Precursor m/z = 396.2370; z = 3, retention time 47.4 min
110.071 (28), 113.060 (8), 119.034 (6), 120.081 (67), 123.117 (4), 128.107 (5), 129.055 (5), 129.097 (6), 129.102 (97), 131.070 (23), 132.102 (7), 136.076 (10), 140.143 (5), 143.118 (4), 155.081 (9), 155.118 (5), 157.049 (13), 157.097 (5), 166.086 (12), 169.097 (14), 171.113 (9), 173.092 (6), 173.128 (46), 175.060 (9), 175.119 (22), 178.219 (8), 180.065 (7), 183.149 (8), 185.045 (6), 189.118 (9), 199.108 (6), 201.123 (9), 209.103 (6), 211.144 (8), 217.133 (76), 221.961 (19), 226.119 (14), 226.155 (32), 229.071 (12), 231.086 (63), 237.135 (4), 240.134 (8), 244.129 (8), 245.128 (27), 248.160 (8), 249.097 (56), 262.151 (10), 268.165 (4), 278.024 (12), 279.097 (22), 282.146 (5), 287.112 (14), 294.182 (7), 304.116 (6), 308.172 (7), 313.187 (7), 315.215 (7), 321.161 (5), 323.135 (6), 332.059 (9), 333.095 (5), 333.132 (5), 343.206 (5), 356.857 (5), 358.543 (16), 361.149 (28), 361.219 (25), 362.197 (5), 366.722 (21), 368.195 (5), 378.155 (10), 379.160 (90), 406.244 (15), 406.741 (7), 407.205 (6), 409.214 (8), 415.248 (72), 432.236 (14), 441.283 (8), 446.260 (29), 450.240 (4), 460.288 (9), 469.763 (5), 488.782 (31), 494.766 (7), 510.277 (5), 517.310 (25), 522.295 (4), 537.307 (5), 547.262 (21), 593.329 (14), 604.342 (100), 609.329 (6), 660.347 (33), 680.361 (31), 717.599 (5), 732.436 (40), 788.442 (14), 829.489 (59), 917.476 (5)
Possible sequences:
1) LPFPKSGVVSR (prob. 99%)
PTMs: none
Molecular formula: C55H91N15O14
Calculated mass: 1185.6870 Da
Share of listed intensity explained: 32%
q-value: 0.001
From protein: Zinc finger and SCAN domain-containing protein 29 (ZSCAN29, Q8IWY8)
Protein positions: 176-186
Protein's organism: Homo sapiens
Neutral mass: 1185.689 Da
Order taken from the database: none
Ion assignments: 175.119 = y1, 262.151 = y2, 361.219 = y3, 460.288 = y4, 517.310 = y5, 604.342 = y6, 732.436 = y7, 366.722 = y7++, 829.489 = y8, 415.248 = y8++, 488.782 = y9++, 537.307 = y10++, 358.543 = y10+++, 211.144 = b2, 343.206 = y3-H2O, 406.244 = y8-H2O++, 183.149 = a2, 226.119 = int SGV-H2O, 244.129 = int SGV, 313.187 = int PKS, 120.081 = imm(F)

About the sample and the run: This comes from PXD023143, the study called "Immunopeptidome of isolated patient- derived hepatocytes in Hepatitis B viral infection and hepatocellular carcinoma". Sample source (organism): Homo sapiens. Conditions of this sample: extract: HLA-I bound peptides (immunoprecipitation). Keep in mind that nobody digested this sample with a protease before measuring it. Instrument: Orbitrap Fusion Lumos, HCD.